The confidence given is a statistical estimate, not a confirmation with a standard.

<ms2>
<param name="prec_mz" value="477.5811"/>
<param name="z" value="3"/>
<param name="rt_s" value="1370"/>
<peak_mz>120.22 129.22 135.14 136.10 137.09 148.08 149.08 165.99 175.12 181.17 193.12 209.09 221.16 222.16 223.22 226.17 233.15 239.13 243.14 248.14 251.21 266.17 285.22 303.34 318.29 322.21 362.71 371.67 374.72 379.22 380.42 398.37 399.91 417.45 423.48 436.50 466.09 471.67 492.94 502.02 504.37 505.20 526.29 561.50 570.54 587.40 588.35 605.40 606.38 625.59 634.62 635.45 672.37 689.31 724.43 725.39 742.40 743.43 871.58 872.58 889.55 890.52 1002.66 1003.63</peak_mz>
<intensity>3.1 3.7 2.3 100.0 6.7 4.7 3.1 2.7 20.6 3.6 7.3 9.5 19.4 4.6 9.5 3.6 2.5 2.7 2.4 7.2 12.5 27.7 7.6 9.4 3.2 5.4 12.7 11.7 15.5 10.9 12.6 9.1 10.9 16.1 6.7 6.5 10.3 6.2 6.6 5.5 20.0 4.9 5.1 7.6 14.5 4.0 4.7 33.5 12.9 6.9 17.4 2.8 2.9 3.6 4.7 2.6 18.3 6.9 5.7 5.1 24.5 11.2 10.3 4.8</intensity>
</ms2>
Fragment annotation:
imm F: 120.22
imm Y: 136.10
y1: 175.12
a2: 193.12
b2: 221.16
y2: 303.34
y6++: 371.67
y8++: 502.02
y4: 504.37
y4 13C: 505.20
y9++: 570.54
y5-H2O: 587.40
y5-NH3: 588.35
y5: 605.40
y5 13C: 606.38
y11++: 634.62
b6: 689.31
y6-H2O: 724.43
y6: 742.40
y6 13C: 743.43
y7: 889.55
y7 13C: 890.52
y8: 1002.66
y8 13C: 1003.63
Putative peptide: YGAHLFHTSNKR
Match confidence: 0.99
Chemical formula: C64H95N21O17 | Monoisotopic mass: 1429.7215 Da | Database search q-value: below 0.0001 | Protein match: UDP-galactopyranose mutase (glf, I7GAR6) | Location: 71-82 | Neutral mass: 1429.721 Da | Order not fixed by the main ion series: S9-N10

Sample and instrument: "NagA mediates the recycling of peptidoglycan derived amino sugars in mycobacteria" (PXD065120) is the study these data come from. The sample originates from Mycolicibacterium smegmatis. The sample: material: whole cells; medium: Middlebrook 7H9; time: mid-exponential phase (OD600 0.8); genotype: wild type. Proteolysis was carried out with trypsin. Instrument | Orbitrap Fusion. Expect fragment mass errors of up to 0.5 m/z.